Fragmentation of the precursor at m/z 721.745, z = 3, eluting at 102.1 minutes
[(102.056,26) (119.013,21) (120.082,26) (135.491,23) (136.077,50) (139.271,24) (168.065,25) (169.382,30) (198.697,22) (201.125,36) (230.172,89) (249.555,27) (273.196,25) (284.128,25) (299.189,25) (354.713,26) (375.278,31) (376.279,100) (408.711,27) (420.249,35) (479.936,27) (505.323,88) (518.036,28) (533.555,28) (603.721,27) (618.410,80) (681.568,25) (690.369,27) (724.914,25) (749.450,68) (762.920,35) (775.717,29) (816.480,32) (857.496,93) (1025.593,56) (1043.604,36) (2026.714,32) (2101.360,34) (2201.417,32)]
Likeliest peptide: (tmt)-VLQTADVSIEEMIEK(tmt) - very likely
Elemental formula: C89[13C]8H165N19[15N]2O31S | Calculated monoisotopic mass: 2162.1910 Da | Intensity explained: 42% | Bonds covered: 6 of 14 | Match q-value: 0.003 | From protein: Nesprin-2 (Syne2, Q6ZWQ0) | Position in protein: 5927-5941 | Neutral mass: 2162.213 Da
Ions assigned: 376.279 -> y1 +K(tmt) | 505.323 -> y2 +E | 618.410 -> y3 +I | 749.450 -> y4 +M | 857.496 -> b6 | 1043.604 -> b8 +VS | 1025.593 -> b8-H2O | 102.056 -> imm(E) | 230.172 -> tag ion

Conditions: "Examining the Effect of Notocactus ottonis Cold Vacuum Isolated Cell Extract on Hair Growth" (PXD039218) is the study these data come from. Sample details: organism: Mus musculus; material: skin; treatment: vehicle (propylene glycol, ethanol, water); time: 1 week; fraction: 4. Enzyme: trypsin. Data were collected with HCD fragmentation on Q Exactive.